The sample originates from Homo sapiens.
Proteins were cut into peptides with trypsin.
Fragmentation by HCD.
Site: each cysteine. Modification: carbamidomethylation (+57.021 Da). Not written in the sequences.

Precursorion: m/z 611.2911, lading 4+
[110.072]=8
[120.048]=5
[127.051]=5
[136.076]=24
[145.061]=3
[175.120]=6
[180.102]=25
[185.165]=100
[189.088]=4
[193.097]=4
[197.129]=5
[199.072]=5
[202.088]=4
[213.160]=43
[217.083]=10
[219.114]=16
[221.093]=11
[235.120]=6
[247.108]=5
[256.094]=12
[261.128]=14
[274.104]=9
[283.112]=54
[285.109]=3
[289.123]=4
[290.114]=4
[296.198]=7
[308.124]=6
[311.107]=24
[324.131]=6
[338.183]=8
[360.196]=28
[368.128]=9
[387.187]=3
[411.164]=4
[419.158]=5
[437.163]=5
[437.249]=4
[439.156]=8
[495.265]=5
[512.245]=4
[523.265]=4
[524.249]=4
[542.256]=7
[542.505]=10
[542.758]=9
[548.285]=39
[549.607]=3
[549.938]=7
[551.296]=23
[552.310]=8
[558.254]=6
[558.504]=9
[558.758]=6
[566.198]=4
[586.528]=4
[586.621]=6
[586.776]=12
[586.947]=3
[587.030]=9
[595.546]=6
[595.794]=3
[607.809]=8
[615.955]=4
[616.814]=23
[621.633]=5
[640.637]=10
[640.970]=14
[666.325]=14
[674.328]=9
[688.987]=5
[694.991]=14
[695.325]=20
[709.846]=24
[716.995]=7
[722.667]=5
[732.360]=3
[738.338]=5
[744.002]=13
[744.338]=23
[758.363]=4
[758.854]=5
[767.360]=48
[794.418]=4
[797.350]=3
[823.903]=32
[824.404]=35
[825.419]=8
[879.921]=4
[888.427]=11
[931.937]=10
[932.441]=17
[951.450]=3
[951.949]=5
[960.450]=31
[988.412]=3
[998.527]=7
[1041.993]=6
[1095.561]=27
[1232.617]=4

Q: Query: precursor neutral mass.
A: By the relation M = (m/z − 1.00728) × 4, M is 2441.135 Da.

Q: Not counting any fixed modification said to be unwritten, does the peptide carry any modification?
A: Yes, specifically oxidation on M3.

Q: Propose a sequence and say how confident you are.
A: VLM[+15.9949]YGSELDADHPGFKDNVYR
How sure: 0.99
Close rivals: none in contention

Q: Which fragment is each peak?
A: 110.072 is imm(H), 127.051 is int GS-H2O, 136.076 is imm(Y), 145.061 is int GS, 175.120 is y1, 185.165 is a2, 189.088 is int SE-CO, 193.097 is int YG-CO, 199.072 is int SE-H2O, 213.160 is b2, 217.083 is int SE, 221.093 is int YG, 235.120 is int HP, 256.094 is int GSE-H2O, 261.128 is int LM[+15.9949], 274.104 is int GSE, 283.112 is int M[+15.9949]Y-CO, 290.114 is int YGS-H2O, 296.198 is b3-CH4SO, 308.124 is int YGS, 311.107 is int M[+15.9949]Y, 324.131 is int ADH, 338.183 is y2, 360.196 is b3, 368.128 is int M[+15.9949]YG, 387.187 is int GSEL, 437.249 is y3, 439.156 is int DADH, 495.265 is a4, 523.265 is b4, 548.285 is y9 2+, 549.607 is y14 3+, 551.296 is y4, 558.254 is y19 4+, 558.504 is y19 4+ isotope, 558.758 is y19 4+ 2nd isotope, 586.528 is y20 4+, 607.809 is y10-H2O 2+, 616.814 is y10 2+, 621.633 is y16 3+, 640.637 is y17 3+, 640.970 is y17 3+ isotope, 666.325 is y5, 674.328 is y11 2+, 694.991 is y18 3+, 695.325 is y18 3+ isotope, 709.846 is y12 2+, 732.360 is b7-CH4SO, 744.002 is y19 3+, 744.338 is y19 3+ isotope, 758.854 is y13-NH3 2+, 767.360 is y13 2+, 794.418 is y6, 823.903 is y14 2+, 824.404 is y14 2+ isotope, 879.921 is b16-H2O 2+, 888.427 is y15 2+, 931.937 is y16 2+, 932.441 is y16 2+ isotope, 951.450 is y17-H2O 2+, 951.949 is y17-H2O 2+ isotope, 960.450 is y17 2+, 1095.561 is y9, 1232.617 is y10